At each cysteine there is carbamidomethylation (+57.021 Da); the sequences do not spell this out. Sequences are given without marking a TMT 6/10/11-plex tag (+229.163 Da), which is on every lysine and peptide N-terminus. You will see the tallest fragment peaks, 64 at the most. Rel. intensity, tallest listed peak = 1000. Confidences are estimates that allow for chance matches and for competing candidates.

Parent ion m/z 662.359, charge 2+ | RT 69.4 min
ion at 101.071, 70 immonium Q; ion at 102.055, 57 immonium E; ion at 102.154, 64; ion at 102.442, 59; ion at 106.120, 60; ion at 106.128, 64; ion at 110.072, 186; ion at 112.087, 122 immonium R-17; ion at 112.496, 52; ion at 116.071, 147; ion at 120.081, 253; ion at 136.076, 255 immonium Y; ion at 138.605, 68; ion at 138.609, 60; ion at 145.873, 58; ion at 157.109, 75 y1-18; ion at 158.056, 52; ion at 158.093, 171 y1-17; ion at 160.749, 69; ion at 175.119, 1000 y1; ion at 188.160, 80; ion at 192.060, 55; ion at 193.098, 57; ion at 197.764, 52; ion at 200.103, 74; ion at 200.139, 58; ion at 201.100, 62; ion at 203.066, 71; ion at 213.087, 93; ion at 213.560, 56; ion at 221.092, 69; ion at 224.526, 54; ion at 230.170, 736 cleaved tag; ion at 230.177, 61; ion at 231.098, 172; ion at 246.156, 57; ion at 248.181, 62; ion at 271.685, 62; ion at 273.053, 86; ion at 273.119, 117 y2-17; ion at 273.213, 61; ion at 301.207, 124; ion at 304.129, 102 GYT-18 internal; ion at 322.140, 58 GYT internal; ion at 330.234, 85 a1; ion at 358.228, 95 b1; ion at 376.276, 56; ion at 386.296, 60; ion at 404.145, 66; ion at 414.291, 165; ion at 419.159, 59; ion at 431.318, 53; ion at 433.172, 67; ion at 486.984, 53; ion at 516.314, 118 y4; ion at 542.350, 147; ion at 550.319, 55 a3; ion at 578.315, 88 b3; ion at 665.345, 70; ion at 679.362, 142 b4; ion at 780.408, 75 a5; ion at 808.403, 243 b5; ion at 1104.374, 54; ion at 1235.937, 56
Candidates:
1. QGYTELIDR [very likely]
Modified residues: only the fixed ones
Elemental formula: C55[13C]4H95N14[15N]O19
Calculated monoisotopic mass: 1322.7033 Da
Intensity explained: 51%
Cleavages seen: 5 of 8
From protein: ATP-dependent RNA helicase Ddx1 (Ddx1, Q9VNV3)

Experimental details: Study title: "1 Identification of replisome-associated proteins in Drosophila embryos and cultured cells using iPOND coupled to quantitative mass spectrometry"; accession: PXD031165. Species sampled: Drosophila melanogaster. The sample: material: whole embryos; time: 3-5 h after egg laying (post-MZT); extract: iPOND streptavidin pull-down of EdU-labelled nascent chromatin; multiplexed conditions: EdU pulse and thymidine chase replicates. The digesting enzyme was trypsin. Method used for fragmentation: HCD.